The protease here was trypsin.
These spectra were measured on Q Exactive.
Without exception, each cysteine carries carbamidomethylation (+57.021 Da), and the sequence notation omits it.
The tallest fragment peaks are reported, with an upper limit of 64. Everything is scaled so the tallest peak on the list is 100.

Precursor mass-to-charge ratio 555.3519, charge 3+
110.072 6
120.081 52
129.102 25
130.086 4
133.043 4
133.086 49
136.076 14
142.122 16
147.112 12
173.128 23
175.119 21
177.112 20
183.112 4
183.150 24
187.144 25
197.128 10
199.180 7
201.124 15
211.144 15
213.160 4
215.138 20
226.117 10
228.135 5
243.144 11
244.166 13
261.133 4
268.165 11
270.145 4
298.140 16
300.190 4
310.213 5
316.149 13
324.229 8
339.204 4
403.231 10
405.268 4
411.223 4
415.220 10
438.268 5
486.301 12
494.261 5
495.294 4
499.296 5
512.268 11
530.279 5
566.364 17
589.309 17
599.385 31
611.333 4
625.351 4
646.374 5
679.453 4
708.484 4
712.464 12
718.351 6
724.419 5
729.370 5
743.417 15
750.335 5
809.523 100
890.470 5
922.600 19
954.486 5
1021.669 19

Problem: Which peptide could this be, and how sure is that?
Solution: {"LTLDSIVLPILNKPK": "secure"}

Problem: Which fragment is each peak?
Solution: 147.112 is y1, 244.166 is y2, 486.301 is y4, 599.385 is y5, 712.464 is y6, 809.523 is y7, 405.268 is y7++, 922.600 is y8, 1021.669 is y9, 215.138 is b2, 530.279 is b5, 129.102 is y1-H2O, 130.086 is y1-NH3, 197.128 is b2-H2O, 310.213 is b3-H2O, 512.268 is b5-H2O, 625.351 is b6-H2O, 724.419 is b7-H2O, 187.144 is a2, 298.140 is int. LDS-H2O, 300.190 is int. SIV, 316.149 is int. LDS, 324.229 is int. LPI, 415.220 is int. DSIV, 438.268 is int. PILN, 566.364 is int. PILNK

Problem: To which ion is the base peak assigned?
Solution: m/z: 809.523 | Ion: y7 | Description: the last 7 residues (PILNKPK), charge 1+

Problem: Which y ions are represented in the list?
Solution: y1, y2, y4, y5, y6, y7, y8 and y9.

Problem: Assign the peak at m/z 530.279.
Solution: Assignment for m/z 530.279: b5, i.e. the first 5 residues (LTLDS), charge 1+.